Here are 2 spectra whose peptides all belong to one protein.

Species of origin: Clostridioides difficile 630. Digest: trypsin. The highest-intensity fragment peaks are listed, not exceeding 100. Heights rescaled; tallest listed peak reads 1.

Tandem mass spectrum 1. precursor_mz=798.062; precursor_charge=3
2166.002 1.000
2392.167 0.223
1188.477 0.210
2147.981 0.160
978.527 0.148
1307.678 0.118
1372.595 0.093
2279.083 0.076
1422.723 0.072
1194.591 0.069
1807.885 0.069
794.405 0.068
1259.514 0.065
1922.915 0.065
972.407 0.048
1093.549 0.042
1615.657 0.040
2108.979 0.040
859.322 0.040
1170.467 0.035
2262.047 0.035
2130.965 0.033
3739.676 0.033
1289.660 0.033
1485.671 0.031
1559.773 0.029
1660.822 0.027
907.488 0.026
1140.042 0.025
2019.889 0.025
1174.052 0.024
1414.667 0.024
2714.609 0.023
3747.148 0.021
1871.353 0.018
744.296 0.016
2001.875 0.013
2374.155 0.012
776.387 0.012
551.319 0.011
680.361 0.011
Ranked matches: {"ILGGEDFTHDLTDAINEFKEK": "99%"}
Annotation: y4 (551.319), y5 (680.361), y6 (794.405), y7 (907.488), y8 (978.527), y9 (1093.549), y10 (1194.591), y11 (1307.678), y12 (1422.723), y13 (1559.773), y14 (1660.822), y15 (1807.885), y16 (1922.915), y18 (2108.979), y19 (2166.002), y20 (2279.083), y20(2+) (1140.042), b14 (1485.671), y6-H2O (776.387), y11-H2O (1289.660), y19-H2O (2147.981), y20-NH3 (2262.047), prec (2392.167)

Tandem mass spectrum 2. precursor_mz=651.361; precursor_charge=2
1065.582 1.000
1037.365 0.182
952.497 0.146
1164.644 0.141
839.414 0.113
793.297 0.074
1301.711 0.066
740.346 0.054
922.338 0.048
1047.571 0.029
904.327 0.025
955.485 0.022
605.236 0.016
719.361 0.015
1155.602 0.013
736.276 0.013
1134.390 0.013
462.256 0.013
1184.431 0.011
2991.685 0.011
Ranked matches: {"HVLIVYDDLSK": "99%"}
Annotation: y4 (462.256), y6 (740.346), y7 (839.414), y8 (952.497), y9 (1065.582), y10 (1164.644), b8 (955.485), b10 (1155.602), y9-H2O (1047.571), prec (1301.711)

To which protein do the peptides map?
ATP synthase subunit alpha (atpA, Q180W8).

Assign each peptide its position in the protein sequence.
HVLIVYDDLSK (255-265), ILGGEDFTHDLTDAINEFKEK (475-495).

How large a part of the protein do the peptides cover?
Residues covered: 32; residues in the protein: 500; coverage: 6%.